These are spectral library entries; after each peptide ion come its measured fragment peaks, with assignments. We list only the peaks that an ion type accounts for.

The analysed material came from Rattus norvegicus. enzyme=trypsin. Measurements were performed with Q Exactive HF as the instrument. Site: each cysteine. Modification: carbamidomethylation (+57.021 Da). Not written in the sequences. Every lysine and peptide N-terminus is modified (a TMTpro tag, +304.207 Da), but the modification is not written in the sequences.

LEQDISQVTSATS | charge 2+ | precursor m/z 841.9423
145.097 1 AT-CO internal; 159.076 1 SA internal; 173.092 3 AT internal; 183.113 2 IS-H2O internal; 189.087 4 y(2)-H2O; 198.087 2 SQ-H2O internal; 200.139 1 QV-CO internal; 201.123 5 IS internal;
207.098 6 y(2); 216.098 9 SQ internal; 228.134 1 QV internal; 244.093 3 QD internal; 260.124 7 y(3)-H2O; 305.214 3 whole tag; 311.171 2 ISQ-H2O internal; 315.166 3 SQV internal;
329.182 2 ISQ internal; 347.156 3 y(4)-H2O; 361.173 2 TSAT internal; 416.214 1 SQVT internal; 418.298 10 b(1); 448.204 2 y(5)-H2O; 547.341 11 b(2); 675.400 10 b(3);
772.416 2 b(4)-H2O; 790.426 100 b(4); 875.515 8 a(5); 903.510 52 b(5); 972.532 13 b(6)-H2O; 990.542 31 b(6); 1100.591 10 b(7)-H2O; 1118.602 27 b(7);
1189.675 1 a(8); 1217.670 15 b(8); 1318.718 5 b(9)
Certainty: confident